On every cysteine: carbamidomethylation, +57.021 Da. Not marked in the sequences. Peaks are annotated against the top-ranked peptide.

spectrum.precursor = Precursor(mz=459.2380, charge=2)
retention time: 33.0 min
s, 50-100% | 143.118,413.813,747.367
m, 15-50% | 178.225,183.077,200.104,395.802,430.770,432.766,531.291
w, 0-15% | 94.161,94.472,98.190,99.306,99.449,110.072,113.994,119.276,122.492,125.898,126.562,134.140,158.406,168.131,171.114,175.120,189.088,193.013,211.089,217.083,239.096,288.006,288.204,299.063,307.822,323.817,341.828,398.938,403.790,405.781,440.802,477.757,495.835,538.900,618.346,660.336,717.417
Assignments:
ion	m/z
y1 +R	175.120
y2 +I	288.204
y4 +NE	531.291
y5 +E	660.336
y6 +S	747.367
b2 +GL	171.114
a2	143.118
Peptide matches:
* GLSENEIR (98%)
Molecular formula: C37H64N12O15 | Error: +0.0 ppm | Explained intensity: 33% | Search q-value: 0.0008 | Taxon: Plasmodium berghei | Order taken from the database: G1-L2, N5-E6

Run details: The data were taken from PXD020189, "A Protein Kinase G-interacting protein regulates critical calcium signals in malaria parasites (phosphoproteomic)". The specimen is from Plasmodium berghei ANKA. Sample conditions: strain: ANKA. The proteins underwent trypsin digestion. The mass spectrometer was Orbitrap Fusion Lumos.